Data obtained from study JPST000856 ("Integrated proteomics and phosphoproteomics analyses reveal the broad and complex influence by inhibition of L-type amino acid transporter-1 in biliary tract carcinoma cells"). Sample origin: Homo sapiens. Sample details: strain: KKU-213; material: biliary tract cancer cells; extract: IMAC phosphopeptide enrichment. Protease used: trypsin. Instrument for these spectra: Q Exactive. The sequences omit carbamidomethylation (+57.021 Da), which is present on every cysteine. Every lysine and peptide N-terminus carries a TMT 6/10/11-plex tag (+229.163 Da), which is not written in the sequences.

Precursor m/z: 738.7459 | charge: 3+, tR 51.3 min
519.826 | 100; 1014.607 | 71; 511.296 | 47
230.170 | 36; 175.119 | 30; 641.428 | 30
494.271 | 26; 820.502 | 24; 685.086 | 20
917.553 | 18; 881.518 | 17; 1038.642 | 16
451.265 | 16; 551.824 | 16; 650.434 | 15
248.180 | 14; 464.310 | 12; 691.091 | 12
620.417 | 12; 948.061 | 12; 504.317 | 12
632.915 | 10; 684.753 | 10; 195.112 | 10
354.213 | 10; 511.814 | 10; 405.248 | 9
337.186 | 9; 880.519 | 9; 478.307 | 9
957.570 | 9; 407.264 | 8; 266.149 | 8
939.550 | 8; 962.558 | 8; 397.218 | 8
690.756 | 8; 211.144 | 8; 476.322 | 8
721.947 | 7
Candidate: M(+15.99)RKET(+79.97)PPPLVPPAAR 90%
Calculated mass: 2213.2161 Da | Mass error: -0.1 ppm | Backbone bonds with an ion: 5 of 14 | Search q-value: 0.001 | Residues whose order the peaks leave open: M1-T5, P8-V10, P11-A14
Assigned peaks: 175.119 is y1, 230.170 is whole tag, 266.149 is int. PPA, 337.186 is int. PPAA, 397.218 is y4-NH3, 405.248 is int. PPPL, 407.264 is int. PPLV, 494.271 is y5-NH3, 504.317 is int. PPPLV, 511.296 is y5, 551.824 is b5-H3PO4++, 820.502 is y8, 917.553 is y9, 1014.607 is y10